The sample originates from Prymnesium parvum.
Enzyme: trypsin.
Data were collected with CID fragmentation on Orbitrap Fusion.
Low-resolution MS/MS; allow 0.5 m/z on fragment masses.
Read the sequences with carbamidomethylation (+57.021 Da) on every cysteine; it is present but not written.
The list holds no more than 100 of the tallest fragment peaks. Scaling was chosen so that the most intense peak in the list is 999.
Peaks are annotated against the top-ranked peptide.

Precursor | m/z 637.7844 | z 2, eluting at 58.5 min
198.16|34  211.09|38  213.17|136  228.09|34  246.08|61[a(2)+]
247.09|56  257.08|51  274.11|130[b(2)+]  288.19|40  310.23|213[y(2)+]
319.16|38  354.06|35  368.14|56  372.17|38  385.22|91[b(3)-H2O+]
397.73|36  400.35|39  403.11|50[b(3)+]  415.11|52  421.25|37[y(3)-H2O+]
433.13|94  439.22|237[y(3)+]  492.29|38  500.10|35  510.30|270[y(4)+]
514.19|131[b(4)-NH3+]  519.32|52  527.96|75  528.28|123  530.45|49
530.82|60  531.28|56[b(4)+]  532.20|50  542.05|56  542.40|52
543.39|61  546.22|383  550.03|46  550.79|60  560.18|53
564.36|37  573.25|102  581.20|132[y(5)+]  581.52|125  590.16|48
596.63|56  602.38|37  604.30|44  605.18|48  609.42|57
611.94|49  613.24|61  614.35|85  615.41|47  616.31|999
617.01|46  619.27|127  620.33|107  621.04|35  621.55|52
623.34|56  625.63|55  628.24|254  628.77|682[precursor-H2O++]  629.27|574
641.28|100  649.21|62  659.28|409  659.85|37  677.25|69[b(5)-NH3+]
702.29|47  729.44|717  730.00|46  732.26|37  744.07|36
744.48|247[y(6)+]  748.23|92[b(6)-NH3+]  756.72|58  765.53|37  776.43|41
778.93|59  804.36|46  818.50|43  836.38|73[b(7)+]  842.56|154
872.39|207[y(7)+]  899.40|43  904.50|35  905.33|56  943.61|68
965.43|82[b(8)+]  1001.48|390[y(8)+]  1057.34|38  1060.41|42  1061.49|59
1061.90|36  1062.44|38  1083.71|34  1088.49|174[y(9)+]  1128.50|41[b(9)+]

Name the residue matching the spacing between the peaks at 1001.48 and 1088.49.
Gap: 87.01 | Match: serine (S) | Residue mass: 87.03

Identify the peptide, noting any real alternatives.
{"WSEQYAAEYK": 0.99}

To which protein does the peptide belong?
Uncharacterized protein (AB1Y20_004053, A0AB34J6F8), residues 349 to 358.